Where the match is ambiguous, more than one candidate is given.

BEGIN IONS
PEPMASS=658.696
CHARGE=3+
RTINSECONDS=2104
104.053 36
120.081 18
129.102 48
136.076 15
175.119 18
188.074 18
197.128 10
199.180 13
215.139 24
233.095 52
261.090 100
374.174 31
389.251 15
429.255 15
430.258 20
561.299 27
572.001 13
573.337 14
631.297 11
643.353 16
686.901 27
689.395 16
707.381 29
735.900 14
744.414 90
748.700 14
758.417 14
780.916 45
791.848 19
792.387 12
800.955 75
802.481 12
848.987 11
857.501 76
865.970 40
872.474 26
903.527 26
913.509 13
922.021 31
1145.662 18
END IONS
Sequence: MELIDNINKTLKGDLTR
Match confidence: near certain
Other contenders: none found
PTMs: none | Monoisotopic mass: 1973.0616 Da | Bonds covered: 13 of 16 | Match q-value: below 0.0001 | Precursor neutral mass: 1973.066 Da | Order not fixed by the main ion series: N6-I7, N8-K9, L15-T16
Interpreted peaks:
b2	261.090
y13++	744.414
y15++	857.501
y14++	800.955
a2	233.095
immonium M	104.053
b3	374.174
y16++	922.021
y5	561.299
y12++	686.901
y8	903.527
int(TL)	215.139
y1	175.119
y10	1145.662
b11++	643.353
y6	689.395
y3	389.251
b13++	735.900
y10++	573.337
y15+++	572.001
y16-NH3++	913.509
y7	802.481
y15-NH3++	848.987
int(TL-H2O)	197.128

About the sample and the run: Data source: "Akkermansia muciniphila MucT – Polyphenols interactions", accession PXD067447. Sampled organism(s): Akkermansia muciniphila ATCC BAA-835. Sample details: strain: MucT (ATCC BAA-835); material: cells; medium: basal medium; treatment: vehicle control; time: 21 h. Digest: trypsin. Acquired on Orbitrap Exploris 480 with HCD.